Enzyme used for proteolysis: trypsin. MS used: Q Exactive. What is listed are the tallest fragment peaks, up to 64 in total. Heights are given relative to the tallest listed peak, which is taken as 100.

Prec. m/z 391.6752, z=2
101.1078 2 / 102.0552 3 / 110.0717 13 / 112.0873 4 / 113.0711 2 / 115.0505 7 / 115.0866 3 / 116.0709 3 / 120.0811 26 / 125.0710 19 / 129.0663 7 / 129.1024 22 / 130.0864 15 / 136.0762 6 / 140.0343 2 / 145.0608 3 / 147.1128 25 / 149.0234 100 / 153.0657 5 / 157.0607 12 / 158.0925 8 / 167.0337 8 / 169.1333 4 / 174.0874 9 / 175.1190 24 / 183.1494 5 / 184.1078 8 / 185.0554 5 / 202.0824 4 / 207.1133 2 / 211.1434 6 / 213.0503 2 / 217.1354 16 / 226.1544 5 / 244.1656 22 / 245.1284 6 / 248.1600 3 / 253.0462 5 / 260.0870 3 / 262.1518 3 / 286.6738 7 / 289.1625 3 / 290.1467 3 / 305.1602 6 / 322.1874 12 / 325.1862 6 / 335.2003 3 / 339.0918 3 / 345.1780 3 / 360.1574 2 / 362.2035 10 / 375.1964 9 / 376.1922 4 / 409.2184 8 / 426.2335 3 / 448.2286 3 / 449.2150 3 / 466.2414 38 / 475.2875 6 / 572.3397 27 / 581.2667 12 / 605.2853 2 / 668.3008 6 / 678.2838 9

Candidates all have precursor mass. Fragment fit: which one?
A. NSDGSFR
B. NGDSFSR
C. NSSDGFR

A

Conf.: 99%
Explained peaks: 112.0873 is imm R-NH3; 120.0811 is imm F; 158.0925 is y1-NH3; 174.0874 is a2; 175.1190 is y1; 185.0554 is b2-NH3; 202.0824 is b2; 260.0870 is int SDG; 305.1602 is y2-NH3; 322.1874 is y2; 409.2184 is y3; 448.2286 is y4-H2O; 449.2150 is y4-NH3; 466.2414 is y4; 581.2667 is y5; 668.3008 is y6